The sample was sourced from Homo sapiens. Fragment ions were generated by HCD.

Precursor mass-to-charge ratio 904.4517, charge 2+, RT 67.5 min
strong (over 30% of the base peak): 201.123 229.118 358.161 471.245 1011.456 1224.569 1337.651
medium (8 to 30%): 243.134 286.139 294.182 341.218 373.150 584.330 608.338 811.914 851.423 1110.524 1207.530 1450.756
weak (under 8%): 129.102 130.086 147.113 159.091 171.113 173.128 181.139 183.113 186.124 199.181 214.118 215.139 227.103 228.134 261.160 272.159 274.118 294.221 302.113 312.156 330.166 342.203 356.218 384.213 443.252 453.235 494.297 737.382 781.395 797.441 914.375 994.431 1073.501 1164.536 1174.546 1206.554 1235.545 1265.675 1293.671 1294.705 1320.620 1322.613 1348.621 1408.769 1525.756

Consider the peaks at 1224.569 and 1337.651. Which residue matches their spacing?
gap=113.082; residue=leucine or isoleucine (L/I); residue mass=113.084

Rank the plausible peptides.
DLELINVC(cam)NENSLFK, near certain

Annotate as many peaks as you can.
[(358.161, "b3"), (1224.569, "y10"), (1011.456, "y8"), (229.118, "b2"), (201.123, "a2"), (471.245, "b4"), (1337.651, "y11"), (1110.524, "y9"), (243.134, "LE internal"), (851.423, "y7"), (608.338, "y5"), (294.182, "y2"), (1207.530, "y10-NH3"), (341.218, "LIN internal"), (584.330, "b5"), (215.139, "LE-CO internal"), (797.441, "b7"), (147.113, "y1"), (737.382, "y6"), (443.252, "a4"), (494.297, "y4"), (330.166, "a3"), (228.134, "IN internal"), (453.235, "b4-H2O"), (1320.620, "y11-NH3"), (356.218, "LEL internal"), (129.102, "y1-H2O"), (214.118, "NV internal"), (994.431, "y8-NH3"), (130.086, "y1-NH3"), (186.124, "NV-CO internal"), (1206.554, "y10-H2O"), (261.160, "LF internal")]

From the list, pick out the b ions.
b2, b3, b4, b5 and b7.